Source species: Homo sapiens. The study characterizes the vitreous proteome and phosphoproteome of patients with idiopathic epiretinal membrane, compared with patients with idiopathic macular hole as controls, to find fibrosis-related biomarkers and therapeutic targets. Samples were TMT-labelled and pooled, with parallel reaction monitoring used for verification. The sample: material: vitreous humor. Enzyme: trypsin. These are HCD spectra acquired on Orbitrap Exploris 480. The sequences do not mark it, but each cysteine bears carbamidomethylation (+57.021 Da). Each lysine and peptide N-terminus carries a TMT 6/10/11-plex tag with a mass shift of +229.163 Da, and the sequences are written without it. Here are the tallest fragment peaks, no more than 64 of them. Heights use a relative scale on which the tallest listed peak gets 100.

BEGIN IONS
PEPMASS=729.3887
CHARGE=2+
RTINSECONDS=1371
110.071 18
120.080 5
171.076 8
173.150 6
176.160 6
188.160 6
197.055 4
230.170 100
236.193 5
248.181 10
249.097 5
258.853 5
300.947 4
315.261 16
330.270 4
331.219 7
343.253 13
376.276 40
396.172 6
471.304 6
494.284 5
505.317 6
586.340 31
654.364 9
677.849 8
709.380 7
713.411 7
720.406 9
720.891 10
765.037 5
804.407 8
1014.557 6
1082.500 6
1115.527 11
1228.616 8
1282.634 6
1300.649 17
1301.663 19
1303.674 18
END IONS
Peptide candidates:
1) IQDW(diox)YDK, probability 90%
Mods: dioxidation on W4 | Chemical formula: C61[13C]8H102N12[15N]2O20 | Calculated monoisotopic mass: 1456.7604 Da | Mass error: +1.7 ppm | Intensity explained: 50% | Source protein: Keratin, type I cytoskeletal 9 (KRT9, P35527) | Observed mass: 1456.763 Da
Fragment matches: y1 at 376.276, y3 at 654.364, y6 at 1115.527, b1 at 343.253, b3 at 586.340, b4 at 804.407, b6 at 1082.500, a1 at 315.261, cleaved tag at 230.170